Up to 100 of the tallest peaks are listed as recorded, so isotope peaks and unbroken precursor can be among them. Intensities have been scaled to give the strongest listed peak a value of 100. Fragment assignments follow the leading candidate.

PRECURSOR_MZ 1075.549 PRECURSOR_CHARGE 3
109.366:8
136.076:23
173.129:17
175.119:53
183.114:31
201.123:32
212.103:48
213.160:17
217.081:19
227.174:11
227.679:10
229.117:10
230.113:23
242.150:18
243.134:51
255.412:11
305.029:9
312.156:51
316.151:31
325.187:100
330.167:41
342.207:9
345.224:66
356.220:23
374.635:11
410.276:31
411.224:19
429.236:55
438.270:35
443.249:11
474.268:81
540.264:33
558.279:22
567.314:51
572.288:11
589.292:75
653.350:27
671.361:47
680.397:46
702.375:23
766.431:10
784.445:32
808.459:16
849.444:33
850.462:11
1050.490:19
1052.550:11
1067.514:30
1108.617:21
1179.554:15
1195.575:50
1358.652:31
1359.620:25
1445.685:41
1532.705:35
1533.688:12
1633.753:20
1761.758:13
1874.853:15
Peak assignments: {"175.119": "y1 +R", "345.224": "y3 +GL", "474.268": "y4 +E", "589.292": "y5 +D", "702.375": "y6 +L", "849.444": "y7 +F", "1067.514": "y8 +W(diox)", "1195.575": "y9 +Q", "1358.652": "y10 +Y", "1445.685": "y11 +S", "1532.705": "y12 +S", "1633.753": "y13 +T", "201.123": "b2 +IS", "330.167": "b3 +E", "429.236": "b4 +V", "671.361": "b6 +LE", "784.445": "b7 +L", "1108.617": "b10 +PNL", "1050.490": "y8-NH3", "183.114": "b2-H2O", "312.156": "b3-H2O", "411.224": "b4-H2O", "653.350": "b6-H2O", "766.431": "b7-H2O", "173.129": "a2", "212.103": "internal PN", "213.160": "internal VL", "217.081": "internal SE", "227.174": "internal LI", "229.117": "internal EV", "230.113": "internal QT", "242.150": "internal IQ", "243.134": "internal LE", "316.151": "internal SEV", "325.187": "internal LPN", "356.220": "internal LEL", "438.270": "internal LPNL", "567.314": "internal PNLIE", "680.397": "internal PNLIEI", "136.076": "imm(Y)"}
Suggested sequence: ISEVLELPNLIEIQTSSYQW(diox)FLDEGLR
Conf.: good, 90%
PTMs: dioxidation on W20
Calculated mass: 3223.6289 Da
Intensity explained: 83%
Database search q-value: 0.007
Protein match: DNA-directed RNA polymerase subunit beta (rpoB, P37870)
Neutral mass: 3223.625 Da
Stretches of unproven order: I1-S2, L5-E6, P8-L10, I11-Q14, G25-L26

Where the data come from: The sample originates from Bacillus subtilis subsp. subtilis str. 168. Cleavage enzyme: trypsin. The instrument in this experiment was Q Exactive.